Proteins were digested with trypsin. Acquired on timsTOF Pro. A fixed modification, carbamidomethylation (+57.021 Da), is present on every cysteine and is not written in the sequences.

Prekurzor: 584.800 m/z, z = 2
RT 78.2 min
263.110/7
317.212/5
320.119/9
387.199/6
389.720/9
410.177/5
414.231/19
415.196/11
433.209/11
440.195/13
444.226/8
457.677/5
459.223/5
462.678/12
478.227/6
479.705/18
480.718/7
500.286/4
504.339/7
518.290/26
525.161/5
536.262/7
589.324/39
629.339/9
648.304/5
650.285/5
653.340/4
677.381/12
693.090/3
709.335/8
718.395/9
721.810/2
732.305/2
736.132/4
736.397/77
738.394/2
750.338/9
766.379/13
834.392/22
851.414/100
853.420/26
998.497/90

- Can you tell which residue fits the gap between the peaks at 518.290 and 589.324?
  Difference 71.034, in line with alanine (A) (residue mass 71.037).

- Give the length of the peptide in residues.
  A total of 11 residues.

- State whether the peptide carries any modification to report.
  The answer is no.

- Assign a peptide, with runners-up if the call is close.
  GLFDFASNLGK (confidence 0.99)

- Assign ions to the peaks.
  317.212 (y3); 414.231 (y4-NH3); 415.196 (b4-H2O); 433.209 (b4); 500.286 (y5-H2O); 518.290 (y5); 589.324 (y6); 718.395 (y7-H2O); 736.397 (y7); 834.392 (b8-H2O); 851.414 (y8); 998.497 (y9)

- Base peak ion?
  That's y8 at m/z 851.414, in other words the last 8 residues (DFASNLGK), charge 1+.

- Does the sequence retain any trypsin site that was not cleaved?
  Missed cleavages: none.

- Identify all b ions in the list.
  b4.